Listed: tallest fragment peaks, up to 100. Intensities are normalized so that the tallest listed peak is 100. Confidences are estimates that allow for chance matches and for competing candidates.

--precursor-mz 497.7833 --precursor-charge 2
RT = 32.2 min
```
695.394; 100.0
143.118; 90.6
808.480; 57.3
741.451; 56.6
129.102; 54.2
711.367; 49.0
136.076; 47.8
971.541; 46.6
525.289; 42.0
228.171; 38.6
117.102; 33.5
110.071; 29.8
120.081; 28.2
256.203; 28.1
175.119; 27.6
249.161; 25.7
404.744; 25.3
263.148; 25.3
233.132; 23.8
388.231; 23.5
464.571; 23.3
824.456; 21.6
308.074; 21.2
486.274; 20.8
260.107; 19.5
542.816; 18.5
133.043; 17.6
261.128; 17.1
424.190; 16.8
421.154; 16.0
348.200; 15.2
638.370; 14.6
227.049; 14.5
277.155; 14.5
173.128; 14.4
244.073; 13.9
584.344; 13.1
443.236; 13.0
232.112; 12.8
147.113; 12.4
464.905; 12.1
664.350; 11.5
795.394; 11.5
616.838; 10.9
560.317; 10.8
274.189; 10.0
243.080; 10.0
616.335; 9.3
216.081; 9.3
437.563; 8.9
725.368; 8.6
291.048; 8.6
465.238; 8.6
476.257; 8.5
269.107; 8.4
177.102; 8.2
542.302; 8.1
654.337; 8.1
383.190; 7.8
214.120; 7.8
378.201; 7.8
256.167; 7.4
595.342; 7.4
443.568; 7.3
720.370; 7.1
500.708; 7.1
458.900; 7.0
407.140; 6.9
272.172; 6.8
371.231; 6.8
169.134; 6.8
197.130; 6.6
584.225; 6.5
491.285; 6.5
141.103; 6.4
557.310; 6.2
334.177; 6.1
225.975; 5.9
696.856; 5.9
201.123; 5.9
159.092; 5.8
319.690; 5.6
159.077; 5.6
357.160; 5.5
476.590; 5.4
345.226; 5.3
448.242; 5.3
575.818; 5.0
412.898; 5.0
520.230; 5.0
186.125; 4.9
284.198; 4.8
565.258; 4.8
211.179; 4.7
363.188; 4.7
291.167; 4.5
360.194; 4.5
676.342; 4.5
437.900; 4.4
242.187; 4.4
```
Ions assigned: 129.10 -> y1-H2O | 136.08 -> imm. Y | 143.12 -> a1 | 147.11 -> y1 | 186.13 -> y2-H2O | 256.20 -> a2 | 284.20 -> b2 | 291.17 -> y3 | 360.19 -> y4-H2O | 378.20 -> y4 | 486.27 -> b4-H2O | 491.29 -> y5 | 711.37 -> y7 | 824.46 -> y8
Shortlist:
* (cam)-ILGYISSGK | more likely than not, 70%
Neutral mass: 993.552 Da

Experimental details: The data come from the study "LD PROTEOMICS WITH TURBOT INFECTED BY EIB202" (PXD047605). Sample: Scophthalmus maximus. Sample conditions: material: liver lipid droplets; time: 48 hours post-injection; treatment: PBS injection (control). The proteins had been digested by trypsin. The spectra come from Q Exactive HF, and fragmentation was by HCD.